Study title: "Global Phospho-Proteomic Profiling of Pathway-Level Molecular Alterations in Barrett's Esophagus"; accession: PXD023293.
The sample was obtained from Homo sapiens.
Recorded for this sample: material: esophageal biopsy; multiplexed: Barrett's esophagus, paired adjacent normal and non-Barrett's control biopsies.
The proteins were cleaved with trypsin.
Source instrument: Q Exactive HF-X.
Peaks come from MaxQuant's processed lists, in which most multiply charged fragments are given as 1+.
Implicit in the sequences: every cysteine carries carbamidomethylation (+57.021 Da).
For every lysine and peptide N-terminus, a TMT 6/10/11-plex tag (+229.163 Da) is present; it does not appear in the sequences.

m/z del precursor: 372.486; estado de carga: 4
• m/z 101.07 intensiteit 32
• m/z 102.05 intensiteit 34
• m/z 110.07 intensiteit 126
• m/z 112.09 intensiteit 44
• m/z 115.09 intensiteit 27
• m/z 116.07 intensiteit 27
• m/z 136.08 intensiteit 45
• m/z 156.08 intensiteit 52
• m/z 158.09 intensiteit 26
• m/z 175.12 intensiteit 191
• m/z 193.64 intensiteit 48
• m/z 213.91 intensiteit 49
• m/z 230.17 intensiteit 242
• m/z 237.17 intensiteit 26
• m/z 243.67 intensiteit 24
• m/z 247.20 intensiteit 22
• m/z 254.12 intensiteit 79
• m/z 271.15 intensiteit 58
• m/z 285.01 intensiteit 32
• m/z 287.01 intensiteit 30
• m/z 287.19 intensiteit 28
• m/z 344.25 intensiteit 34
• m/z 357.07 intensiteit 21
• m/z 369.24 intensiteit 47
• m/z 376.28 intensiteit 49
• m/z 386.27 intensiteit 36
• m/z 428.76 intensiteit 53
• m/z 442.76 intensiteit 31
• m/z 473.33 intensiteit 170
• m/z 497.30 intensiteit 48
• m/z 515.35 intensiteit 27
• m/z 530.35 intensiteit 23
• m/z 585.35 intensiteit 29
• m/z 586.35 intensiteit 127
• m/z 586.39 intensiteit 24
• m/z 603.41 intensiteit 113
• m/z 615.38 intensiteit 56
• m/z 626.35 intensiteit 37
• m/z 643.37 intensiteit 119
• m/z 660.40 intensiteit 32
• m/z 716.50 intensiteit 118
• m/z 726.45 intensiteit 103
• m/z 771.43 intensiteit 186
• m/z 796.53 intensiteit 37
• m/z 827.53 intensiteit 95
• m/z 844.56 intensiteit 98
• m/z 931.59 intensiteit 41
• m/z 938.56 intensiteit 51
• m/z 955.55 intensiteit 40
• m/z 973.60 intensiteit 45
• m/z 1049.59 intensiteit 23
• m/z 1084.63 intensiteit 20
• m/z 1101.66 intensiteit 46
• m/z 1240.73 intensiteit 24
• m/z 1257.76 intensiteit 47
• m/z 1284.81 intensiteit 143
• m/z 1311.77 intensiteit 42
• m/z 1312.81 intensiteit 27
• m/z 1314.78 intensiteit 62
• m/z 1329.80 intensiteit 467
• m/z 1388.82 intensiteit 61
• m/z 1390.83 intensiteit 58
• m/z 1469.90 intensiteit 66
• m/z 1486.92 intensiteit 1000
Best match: RQEQIAKR (confidence 99%)
PTMs: only the fixed ones | Elemental formula: C58[13C]8H117N19[15N]2O17 | Theoretical neutral mass: 1485.9145 Da | Explained intensity: 56% | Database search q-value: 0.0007 | Measured neutral mass: 1485.915 Da | Order taken from the database: none
Matched peaks: immonium Q at 101.07; immonium E at 102.05; immonium R-NH3 at 112.09; y1-NH3 at 158.09; y1 at 175.12; b1^2+ at 193.64; intact tag at 230.17; b1 at 386.27; b5^2+ at 442.76; b2-NH3 at 497.30; y2-NH3 at 515.35; y3-NH3 at 586.39; y3 at 603.41; a3 at 615.38; b3-NH3 at 626.35; b3 at 643.37; y4 at 716.50; b4 at 771.43; y5-NH3 at 827.53; y5 at 844.56; b6 at 955.55; y6 at 973.60; y7-NH3 at 1084.63; y7 at 1101.66; a7 at 1284.81; b7 at 1312.81; parent at 1486.92